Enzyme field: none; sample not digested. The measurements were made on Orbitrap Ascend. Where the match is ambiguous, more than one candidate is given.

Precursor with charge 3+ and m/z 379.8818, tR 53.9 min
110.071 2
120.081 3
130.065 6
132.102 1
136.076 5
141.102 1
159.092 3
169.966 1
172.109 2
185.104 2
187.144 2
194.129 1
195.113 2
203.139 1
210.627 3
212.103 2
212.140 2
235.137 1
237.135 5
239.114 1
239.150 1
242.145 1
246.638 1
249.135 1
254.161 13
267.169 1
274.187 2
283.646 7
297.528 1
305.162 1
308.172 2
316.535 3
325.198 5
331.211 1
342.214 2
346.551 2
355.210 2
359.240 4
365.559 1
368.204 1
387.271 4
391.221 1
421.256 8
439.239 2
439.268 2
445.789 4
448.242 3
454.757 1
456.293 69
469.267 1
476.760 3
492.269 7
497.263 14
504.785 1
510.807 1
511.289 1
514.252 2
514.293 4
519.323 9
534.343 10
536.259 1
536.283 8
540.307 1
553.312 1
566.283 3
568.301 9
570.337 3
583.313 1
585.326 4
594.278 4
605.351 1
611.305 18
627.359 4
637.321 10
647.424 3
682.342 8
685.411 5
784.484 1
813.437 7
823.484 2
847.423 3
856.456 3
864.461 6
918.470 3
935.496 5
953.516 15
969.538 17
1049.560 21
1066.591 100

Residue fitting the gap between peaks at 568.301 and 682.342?
A difference of 114.041 is observed; it matches asparagine (N), residue mass 114.043.

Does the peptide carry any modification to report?
No modification to report.

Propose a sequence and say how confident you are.
1) APRWGNPRAL 99%

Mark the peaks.
132.102 is y1; 203.139 is y2; 359.240 is y3; 456.293 is y4; 570.337 is y5; 627.359 is y6; 813.437 is y7; 969.538 is y8; 1066.591 is y9; 325.198 is b3; 568.301 is b5; 682.342 is b6; 935.496 is b8; 342.214 is y3-NH3; 439.268 is y4-NH3; 553.312 is y5-NH3; 476.760 is y8-NH3(2+); 1049.560 is y9-NH3; 308.172 is b3-NH3; 918.470 is b8-NH3; 141.102 is a2; 540.307 is a5; 212.103 is internal-NP; 254.161 is internal-PR; 368.204 is internal-NPR; 439.239 is internal-NPRA; 497.263 is internal-PRWG; 514.252 is internal-RWGN; 611.305 is internal-PRWGN; 159.092 is imm W
Looks chimeric with: TPRHIIVRF [z=3] - 355.210 is b3; 421.256 is y3; 492.269 is b4; 534.343 is y4; 605.351 is b5; 647.424 is y5; 784.484 is y6